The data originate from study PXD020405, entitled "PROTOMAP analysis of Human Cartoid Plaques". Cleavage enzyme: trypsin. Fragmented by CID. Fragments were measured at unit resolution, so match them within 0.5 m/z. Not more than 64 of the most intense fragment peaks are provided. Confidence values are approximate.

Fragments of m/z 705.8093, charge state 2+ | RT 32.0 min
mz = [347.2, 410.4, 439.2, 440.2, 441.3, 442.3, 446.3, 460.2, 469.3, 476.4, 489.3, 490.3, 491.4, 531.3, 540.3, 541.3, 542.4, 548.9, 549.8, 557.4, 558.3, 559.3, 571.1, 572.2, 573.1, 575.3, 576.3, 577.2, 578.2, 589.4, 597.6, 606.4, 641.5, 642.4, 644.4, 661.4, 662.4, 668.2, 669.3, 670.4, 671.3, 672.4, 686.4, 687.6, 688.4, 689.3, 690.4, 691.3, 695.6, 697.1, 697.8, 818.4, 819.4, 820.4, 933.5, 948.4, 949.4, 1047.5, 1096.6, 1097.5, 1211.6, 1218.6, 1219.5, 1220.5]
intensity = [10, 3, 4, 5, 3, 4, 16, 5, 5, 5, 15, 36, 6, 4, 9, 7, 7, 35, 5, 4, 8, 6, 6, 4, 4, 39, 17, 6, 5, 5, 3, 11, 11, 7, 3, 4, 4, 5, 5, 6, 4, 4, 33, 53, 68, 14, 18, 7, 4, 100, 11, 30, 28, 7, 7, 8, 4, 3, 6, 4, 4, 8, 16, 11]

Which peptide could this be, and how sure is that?
1) QADYDKDEVGDR - 0.99

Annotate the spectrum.
697.1 p-H2O(2+) | 575.3 y5 | 548.9 y9(2+) | 818.4 y7 | 690.4 y6 | 1219.5 b11-NH3 | 446.3 y4 | 606.4 y10(2+) | 1220.5 b11-NH3 isotope | 347.2 y3 | 558.3 y5-NH3 | 948.4 b8-NH3 | 1218.6 b11-H2O | 933.5 y8 | 691.3 y6 isotope | 1096.6 y9 | 460.2 b4-H2O | 1097.5 y9 isotope | 949.4 b8-NH3 isotope | 1211.6 y10 | 672.4 y6-H2O | 557.4 y5-H2O | 1047.5 b9-NH3